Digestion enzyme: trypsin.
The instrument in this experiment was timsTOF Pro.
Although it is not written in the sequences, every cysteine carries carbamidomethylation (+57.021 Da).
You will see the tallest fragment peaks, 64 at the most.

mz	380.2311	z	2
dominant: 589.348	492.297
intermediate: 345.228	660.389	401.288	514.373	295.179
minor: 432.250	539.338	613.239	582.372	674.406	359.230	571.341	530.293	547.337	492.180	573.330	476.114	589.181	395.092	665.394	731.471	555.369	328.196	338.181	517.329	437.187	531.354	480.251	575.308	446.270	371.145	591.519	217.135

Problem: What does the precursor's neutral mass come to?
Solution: A neutral mass of 758.448 Da follows from (m/z − 1.00728) × 2.

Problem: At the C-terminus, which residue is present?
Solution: Arginine, i.e. R.

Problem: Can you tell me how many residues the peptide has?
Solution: The peptide has 7 residues.

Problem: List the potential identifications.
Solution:
* VAPFLGR [almost certain, 99%]

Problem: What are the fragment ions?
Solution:
y3: 345.228
y4: 492.297
y5: 589.348
y5^2: 295.179
y6: 660.389

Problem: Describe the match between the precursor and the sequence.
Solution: The error is +4.9 ppm relative to the theoretical m/z of 380.2292.

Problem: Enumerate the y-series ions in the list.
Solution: y3, y4, y5 and y6.